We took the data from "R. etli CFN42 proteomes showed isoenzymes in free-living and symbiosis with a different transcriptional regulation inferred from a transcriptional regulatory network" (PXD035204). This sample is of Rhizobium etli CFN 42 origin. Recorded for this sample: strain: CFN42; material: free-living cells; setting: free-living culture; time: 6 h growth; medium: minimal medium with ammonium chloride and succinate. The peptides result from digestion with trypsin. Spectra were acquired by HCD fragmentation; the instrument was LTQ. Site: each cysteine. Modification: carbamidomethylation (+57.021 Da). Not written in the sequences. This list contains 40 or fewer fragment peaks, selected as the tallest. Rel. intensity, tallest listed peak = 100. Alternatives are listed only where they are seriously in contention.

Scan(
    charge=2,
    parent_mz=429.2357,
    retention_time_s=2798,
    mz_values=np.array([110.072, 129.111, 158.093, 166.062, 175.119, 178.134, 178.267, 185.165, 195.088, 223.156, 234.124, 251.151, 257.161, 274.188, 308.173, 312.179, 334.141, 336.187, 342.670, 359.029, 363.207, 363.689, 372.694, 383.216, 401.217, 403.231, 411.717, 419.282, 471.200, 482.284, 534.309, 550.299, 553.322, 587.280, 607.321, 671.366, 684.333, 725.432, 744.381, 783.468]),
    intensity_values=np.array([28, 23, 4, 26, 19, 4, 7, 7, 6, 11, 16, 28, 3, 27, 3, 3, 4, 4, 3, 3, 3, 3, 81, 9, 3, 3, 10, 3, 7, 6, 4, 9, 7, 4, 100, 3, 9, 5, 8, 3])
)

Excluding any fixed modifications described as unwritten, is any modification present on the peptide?
None.

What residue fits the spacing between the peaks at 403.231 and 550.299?
The step is 147.068; phenylalanine (F) has residue mass 147.068 and matches it.

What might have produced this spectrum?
{"IHGFEVR": 0.99}

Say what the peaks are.
110.072 [imm H], 158.093 [y1-NH3], 175.119 [y1], 195.088 [internal HG], 223.156 [a2], 251.151 [b2], 257.161 [y2-NH3], 274.188 [y2], 308.173 [b3], 334.141 [internal GFE], 363.689 [y6-H2O 2+], 372.694 [y6 2+], 403.231 [y3], 471.200 [internal HGFE], 550.299 [y4], 607.321 [y5], 744.381 [y6]

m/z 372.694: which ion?
The peak at m/z 372.694 is the ion y6 2+, which here means the last 6 residues (HGFEVR), charge 2+.

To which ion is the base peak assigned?
m/z 607.321 is identified as y5, representing the last 5 residues (GFEVR), charge 1+.